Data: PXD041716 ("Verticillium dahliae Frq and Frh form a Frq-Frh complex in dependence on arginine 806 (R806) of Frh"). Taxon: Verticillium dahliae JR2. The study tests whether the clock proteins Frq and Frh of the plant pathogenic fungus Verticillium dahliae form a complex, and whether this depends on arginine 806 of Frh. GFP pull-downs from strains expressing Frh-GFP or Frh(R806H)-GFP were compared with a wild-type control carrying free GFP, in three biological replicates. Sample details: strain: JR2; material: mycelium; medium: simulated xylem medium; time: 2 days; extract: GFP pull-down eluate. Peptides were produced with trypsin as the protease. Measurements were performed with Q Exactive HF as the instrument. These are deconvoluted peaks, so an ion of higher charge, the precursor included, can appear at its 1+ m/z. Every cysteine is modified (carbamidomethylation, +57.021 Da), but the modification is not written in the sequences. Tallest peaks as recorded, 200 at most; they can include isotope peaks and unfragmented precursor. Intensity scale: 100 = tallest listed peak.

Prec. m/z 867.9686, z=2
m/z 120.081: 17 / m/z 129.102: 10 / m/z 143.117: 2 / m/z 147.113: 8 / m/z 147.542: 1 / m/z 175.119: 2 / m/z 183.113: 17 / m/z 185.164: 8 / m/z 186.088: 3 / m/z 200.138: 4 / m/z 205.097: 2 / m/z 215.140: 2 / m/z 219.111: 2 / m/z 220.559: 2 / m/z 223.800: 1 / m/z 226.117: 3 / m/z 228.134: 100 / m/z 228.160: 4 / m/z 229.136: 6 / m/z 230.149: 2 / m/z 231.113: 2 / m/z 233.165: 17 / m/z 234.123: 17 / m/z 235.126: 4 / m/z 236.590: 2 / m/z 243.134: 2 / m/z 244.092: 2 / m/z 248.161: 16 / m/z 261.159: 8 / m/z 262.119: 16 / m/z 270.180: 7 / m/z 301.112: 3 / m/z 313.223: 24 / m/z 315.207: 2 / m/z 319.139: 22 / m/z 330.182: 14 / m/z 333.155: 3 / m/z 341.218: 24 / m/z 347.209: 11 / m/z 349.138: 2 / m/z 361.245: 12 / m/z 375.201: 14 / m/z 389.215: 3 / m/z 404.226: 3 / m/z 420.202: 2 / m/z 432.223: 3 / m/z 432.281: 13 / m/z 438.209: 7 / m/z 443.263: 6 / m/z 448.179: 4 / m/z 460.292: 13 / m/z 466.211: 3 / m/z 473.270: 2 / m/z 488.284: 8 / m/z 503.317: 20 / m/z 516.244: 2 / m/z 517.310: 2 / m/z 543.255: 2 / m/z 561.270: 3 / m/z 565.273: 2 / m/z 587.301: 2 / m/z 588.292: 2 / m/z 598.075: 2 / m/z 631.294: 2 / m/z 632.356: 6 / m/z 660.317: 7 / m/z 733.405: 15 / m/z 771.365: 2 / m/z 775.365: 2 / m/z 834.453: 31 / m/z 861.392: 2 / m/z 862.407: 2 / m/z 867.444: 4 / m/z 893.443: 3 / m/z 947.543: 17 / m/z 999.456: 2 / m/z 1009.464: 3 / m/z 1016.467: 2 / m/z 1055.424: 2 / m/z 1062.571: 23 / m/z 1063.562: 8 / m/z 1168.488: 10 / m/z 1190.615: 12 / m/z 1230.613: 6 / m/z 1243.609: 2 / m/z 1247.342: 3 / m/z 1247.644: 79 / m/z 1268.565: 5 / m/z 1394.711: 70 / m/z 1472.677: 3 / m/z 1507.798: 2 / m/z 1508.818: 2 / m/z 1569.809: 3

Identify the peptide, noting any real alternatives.
AGVIFGQDLTTEAALTK (confidence 99%)

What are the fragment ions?
147.11 → y1
248.16 → y2
361.25 → y3
432.28 → y4
503.32 → y5
632.36 → y6
733.41 → y7
834.45 → y8
947.54 → y9
1062.57 → y10
1190.62 → y11
1247.64 → y12
1394.71 → y13
1507.80 → y14
228.13 → b3
341.22 → b4
488.28 → b5
129.10 → y1-H2O
230.15 → y2-H2O
587.30 → y11-NH3++
1230.61 → y12-NH3
771.37 → b8-NH3
200.14 → a3
313.22 → a4
460.29 → a5
186.09 → int(GQ)
205.10 → int(FG)
215.14 → int(LT)
233.17 → int(IF-CO)
244.09 → int(QD)
261.16 → int(IF)
270.18 → int(GVI)
301.11 → int(GQD)
333.16 → int(FGQ)
448.18 → int(FGQD)
120.08 → imm. F
229.14 → b3 isotope

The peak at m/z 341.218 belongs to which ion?
The ion observed at m/z 341.218 is b4. It represents the first 4 residues (AGVI), charge 1+.

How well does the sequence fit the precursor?
m/z calculated: 867.9673. Resulting error: +1.5 ppm.

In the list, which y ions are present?
y1, y2, y3, y4, y5, y6, y7, y8, y9, y10, y11, y12, y13 and y14.

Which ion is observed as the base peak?
m/z 228.134 represents b3, namely the first 3 residues (AGV), charge 1+.